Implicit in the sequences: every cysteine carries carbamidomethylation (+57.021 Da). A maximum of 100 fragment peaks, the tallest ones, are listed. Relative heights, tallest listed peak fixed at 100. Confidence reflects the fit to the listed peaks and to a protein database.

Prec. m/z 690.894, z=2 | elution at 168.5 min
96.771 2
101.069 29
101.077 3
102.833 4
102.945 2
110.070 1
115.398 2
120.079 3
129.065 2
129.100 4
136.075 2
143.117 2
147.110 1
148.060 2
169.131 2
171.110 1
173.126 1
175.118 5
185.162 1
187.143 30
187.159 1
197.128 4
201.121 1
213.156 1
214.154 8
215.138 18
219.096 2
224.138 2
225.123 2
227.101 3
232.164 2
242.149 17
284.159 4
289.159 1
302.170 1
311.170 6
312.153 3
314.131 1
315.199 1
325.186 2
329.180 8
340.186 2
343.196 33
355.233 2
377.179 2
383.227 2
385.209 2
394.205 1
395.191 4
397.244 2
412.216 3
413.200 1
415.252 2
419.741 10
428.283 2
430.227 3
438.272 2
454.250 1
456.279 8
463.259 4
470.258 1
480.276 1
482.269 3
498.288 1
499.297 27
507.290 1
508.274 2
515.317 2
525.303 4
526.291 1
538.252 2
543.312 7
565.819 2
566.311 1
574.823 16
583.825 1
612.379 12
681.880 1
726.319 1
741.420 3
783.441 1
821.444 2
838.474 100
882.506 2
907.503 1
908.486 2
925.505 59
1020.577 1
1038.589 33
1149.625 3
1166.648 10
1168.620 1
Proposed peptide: TLQLSPELPLNR, 99%
Modifications: none; Bonds covered: 9 of 11; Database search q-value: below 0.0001; Residues whose order the peaks leave open: T1-L2, P9-L10
What each peak is: immonium Q = 101.069; LS-CO internal = 173.126; y1 = 175.118; a2 = 187.143; b2-H2O = 197.128; LS internal = 201.121; LQ-CO internal = 214.154; b2 = 215.138; PE internal = 227.101; LQ internal = 242.149; y2 = 289.159; QLS-H2O internal = 311.170; SPE internal = 314.131; a3 = 315.199; b3-H2O = 325.186; QLS internal = 329.180; PEL internal = 340.186; b3 = 343.196; LQL internal = 355.233; y7 2+ = 419.741; a4 = 428.283; b4-H2O = 438.272; y8-H2O 2+ = 454.250; b4 = 456.279; y8 2+ = 463.259; y4-NH3 = 482.269; y4 = 499.297; a5 = 515.317; b5-H2O = 525.303; b5 = 543.312; y10-H2O 2+ = 574.823; y10 2+ = 583.825; y5 = 612.379; y6 = 741.420; y7-NH3 = 821.444; y7 = 838.474; y8-H2O = 907.503; y8-NH3 = 908.486; y8 = 925.505; y9-H2O = 1020.577; y9 = 1038.589; y10-NH3 = 1149.625; y10 = 1166.648

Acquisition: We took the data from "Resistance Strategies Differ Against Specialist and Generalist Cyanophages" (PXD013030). Experimental condition: organism: Synechococcus; treatment: cyanophage infection. Proteins were cut into peptides with trypsin. Which instrument and fragmentation? Q Exactive and HCD.